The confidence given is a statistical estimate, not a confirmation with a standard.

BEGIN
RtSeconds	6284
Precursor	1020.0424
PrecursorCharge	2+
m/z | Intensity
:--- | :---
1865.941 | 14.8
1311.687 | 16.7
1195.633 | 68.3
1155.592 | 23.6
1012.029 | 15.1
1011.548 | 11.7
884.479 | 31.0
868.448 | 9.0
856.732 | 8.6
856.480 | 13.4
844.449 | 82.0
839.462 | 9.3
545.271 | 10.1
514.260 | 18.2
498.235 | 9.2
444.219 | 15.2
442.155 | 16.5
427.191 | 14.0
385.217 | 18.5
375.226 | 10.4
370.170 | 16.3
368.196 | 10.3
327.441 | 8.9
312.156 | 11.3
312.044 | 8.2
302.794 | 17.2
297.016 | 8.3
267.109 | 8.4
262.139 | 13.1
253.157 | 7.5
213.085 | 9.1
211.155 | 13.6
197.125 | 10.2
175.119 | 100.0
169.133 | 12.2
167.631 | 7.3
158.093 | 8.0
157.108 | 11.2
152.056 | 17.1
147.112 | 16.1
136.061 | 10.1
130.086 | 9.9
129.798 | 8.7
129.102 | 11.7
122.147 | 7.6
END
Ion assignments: y(1) +R = 175.119, y(4) +GPD = 444.219, y(5) +T = 545.271, y(8) +IVS = 844.449, y(11) +PVD = 1155.592, y(13) +GV = 1311.687, b(3) +RVE = 385.217, b(4) +E = 514.260, b(8) = 884.479, b(11) +PVD = 1195.633, y(1)-H2O = 157.108, y(1)-NH3 = 158.093, y(3)-NH3 = 370.170, y(4)-NH3 = 427.191, y(18)-NH3 = 1865.941, b(3)-NH3 = 368.196, int PD = 213.085, int PVD = 312.156
Call: RVEELTGVPVDIVSTGPDR
Match confidence: 0.90
Alternative assignments: n/a
Formula: C87H147N25O31; Mass error: +0.4 ppm; Species: Proteus mirabilis; Measured neutral mass: 2038.070 Da; Stretches of unproven order: R1-E3, L5-T6, G7-V8, P9-D11, I12-S14, G16-D18

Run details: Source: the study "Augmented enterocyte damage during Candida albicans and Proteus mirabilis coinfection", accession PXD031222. Organisms in this study: Candida albicans and Proteus mirabilis HI4320. Sample conditions: strain: HI4320; medium: KBM cell culture medium; treatment: none (unconditioned medium); time: 5 h. Digestion of the proteins employed trypsin. The instrument was Q Exactive HF.